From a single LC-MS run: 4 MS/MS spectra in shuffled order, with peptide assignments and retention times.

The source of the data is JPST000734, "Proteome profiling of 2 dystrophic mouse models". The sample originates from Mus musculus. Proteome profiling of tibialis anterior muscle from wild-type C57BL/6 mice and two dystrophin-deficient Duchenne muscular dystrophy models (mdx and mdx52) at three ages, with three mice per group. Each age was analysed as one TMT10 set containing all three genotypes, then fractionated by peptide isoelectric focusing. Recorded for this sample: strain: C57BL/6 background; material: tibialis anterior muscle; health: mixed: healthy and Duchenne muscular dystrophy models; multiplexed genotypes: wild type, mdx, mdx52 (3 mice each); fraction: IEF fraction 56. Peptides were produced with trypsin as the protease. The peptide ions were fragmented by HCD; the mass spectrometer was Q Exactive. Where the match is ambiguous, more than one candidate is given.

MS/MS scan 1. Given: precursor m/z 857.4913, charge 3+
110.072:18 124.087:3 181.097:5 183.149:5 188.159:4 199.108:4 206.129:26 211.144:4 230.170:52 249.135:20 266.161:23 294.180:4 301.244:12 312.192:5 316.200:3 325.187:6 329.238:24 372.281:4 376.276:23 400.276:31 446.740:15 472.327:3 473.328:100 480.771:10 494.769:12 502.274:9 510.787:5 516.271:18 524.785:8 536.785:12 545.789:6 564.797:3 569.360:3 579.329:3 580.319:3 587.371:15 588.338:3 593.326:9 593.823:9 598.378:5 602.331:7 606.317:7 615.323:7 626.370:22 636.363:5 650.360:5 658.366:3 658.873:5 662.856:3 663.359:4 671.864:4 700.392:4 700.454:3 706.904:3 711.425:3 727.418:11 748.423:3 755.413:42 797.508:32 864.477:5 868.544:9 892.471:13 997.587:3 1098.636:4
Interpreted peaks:
376.276 y1 +K[TMT6plex]
473.328 y2 +P
587.371 y3 +N
700.454 y4 +L
797.508 y5 +P
868.544 y6 +A
997.587 y7 +E
1098.636 y8 +T
524.785 b7++
569.360 y3-H2O
516.271 b7-NH3++
564.797 b8-NH3++
615.323 b9-NH3++
671.864 b10-NH3++
294.180 internal-PTL-H2O
312.192 internal-PTL
325.187 internal-PLN
110.072 H immonium
230.170 cleaved tag
Ranking:
1. [TMT6plex]-RVAPEEHPTLLTEAPLNPK[TMT6plex] [high]
RT (min): 47.5

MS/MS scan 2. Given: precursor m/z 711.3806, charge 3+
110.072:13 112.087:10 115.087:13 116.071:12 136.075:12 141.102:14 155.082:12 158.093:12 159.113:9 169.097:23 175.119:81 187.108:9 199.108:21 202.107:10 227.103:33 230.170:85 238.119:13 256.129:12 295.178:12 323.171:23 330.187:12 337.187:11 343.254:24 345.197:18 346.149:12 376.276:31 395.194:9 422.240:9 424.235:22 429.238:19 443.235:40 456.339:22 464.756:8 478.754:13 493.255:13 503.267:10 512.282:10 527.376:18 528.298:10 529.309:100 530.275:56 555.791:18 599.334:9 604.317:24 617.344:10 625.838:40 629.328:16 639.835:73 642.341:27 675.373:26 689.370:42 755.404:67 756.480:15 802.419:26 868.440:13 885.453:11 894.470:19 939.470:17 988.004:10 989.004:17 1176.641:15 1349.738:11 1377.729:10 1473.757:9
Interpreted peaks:
175.119 y1 +R
529.309 y5
755.404 y7 +PE
1176.641 y12
1473.757 y15 +PEA
894.470 y18++ +SAR
345.197 b1 +[TMT6plex]-N[Deamidated]
503.267 b3 +SA
330.187 b4++ +R
443.235 b6++ +PE
478.754 b7++ +A
555.791 b9++ +PG
604.317 b10++ +P
639.835 b11++ +A
1377.729 b12 +V
689.370 b12++
802.419 b14++ +PE
158.093 y1-NH3
512.282 y5-NH3
642.341 b4-NH3
868.440 b6-NH3
939.470 b7-NH3
1349.738 a12
141.102 internal-AP-CO
155.082 internal-PG
159.113 internal-SV-CO
169.097 internal-AP
187.108 internal-SV
199.108 internal-PE-CO
227.103 internal-PE
238.119 internal-PAS-H2O
256.129 internal-PAS
323.171 internal-APGP
395.194 internal-PEAP
422.240 internal-PGPAV
112.087 R-NH3 immonium
230.170 cleaved tag
Ranking:
1. [TMT6plex]-N[Deamidated]SARPEAPGPAVPEPASVR [high]
RT (min): 30.6

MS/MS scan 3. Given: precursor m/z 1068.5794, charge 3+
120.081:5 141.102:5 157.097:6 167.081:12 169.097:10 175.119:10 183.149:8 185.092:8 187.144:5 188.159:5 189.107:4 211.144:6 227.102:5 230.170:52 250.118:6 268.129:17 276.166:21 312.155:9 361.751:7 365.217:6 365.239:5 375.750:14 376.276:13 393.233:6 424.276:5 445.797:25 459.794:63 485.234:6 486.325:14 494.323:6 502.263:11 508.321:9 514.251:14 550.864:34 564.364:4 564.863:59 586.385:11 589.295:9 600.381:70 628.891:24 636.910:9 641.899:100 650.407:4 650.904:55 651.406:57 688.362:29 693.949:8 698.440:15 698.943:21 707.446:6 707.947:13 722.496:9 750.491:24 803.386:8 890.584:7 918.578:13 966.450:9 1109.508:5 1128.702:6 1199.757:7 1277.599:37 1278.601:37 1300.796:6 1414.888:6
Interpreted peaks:
175.119 y1 +R
276.166 y2 +T
502.263 y4 +PE
589.295 y5 +S
688.362 y6 +V
803.386 y7 +D
966.450 y8 +Y
1109.508 y9 +E[Methyl]
1277.599 y11 +PA
393.233 b1 +[TMT6plex]-Y
750.491 b2 +K[TMT6plex]
375.750 b2++
424.276 b3++ +P
918.578 b4 +A
459.794 b4++
508.321 b5++ +P
564.863 b6++ +L
1199.757 b7 +A
600.381 b7++
1300.796 b8 +T
650.904 b8++
707.446 b9++ +L
485.234 y4-NH3
641.899 b8-H2O++
698.440 b9-H2O++
365.239 a1
722.496 a2
890.584 a4
141.102 internal-PA-CO
157.097 internal-PS-CO
167.081 internal-PS-H2O
169.097 internal-PA
183.149 internal-PL-CO
185.092 internal-PS
211.144 internal-PL
227.102 internal-PE
312.155 internal-PAE[Methyl]
514.251 internal-PSTLD
230.170 cleaved tag
651.406 b8++ isotope
698.943 b9-H2O++ isotope
1278.601 y11 isotope
Ranking:
1. [TMT6plex]-YK[TMT6plex]PAPLATLPSTLDPAE[Methyl]YDVSPETR [fairly high]
RT (min): 54.5

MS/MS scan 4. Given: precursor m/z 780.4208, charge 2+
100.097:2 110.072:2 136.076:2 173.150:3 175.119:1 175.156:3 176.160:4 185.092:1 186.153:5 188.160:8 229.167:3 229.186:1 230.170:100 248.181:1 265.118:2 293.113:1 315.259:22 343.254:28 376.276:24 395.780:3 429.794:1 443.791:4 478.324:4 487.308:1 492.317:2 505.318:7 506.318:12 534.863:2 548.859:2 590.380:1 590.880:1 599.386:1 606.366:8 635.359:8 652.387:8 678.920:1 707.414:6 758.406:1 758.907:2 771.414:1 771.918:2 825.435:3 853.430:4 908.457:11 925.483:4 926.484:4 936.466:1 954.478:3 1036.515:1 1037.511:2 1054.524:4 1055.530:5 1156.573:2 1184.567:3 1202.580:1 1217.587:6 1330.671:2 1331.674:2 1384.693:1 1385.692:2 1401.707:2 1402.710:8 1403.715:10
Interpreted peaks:
376.276 y1 +K[TMT6plex]
505.318 y2 +E
606.366 y3 +T
707.414 y4 +T
925.483 y5 +W[Dioxidation]
1054.524 y6 +E
1217.587 y7 +Y
343.254 b1 +[TMT6plex]-L
506.318 b2 +Y
635.359 b3 +E
853.430 b4 +W[Dioxidation]
954.478 b5 +T
1055.530 b6 +T
1184.567 b7 +E
487.308 y2-H2O
908.457 y5-NH3
1036.515 y6-H2O
936.466 b5-H2O
1037.511 b6-H2O
315.259 a1
478.324 a2
825.435 a4
926.484 a5
1156.573 a7
771.414 prec-H2O++
265.118 internal-YE-CO
293.113 internal-YE
136.076 Y immonium
230.170 cleaved tag
771.918 prec-H2O++ isotope
Ranking:
1. [TMT6plex]-LYEW[Dioxidation]TTEK[TMT6plex] [fairly high]
RT (min): 43.6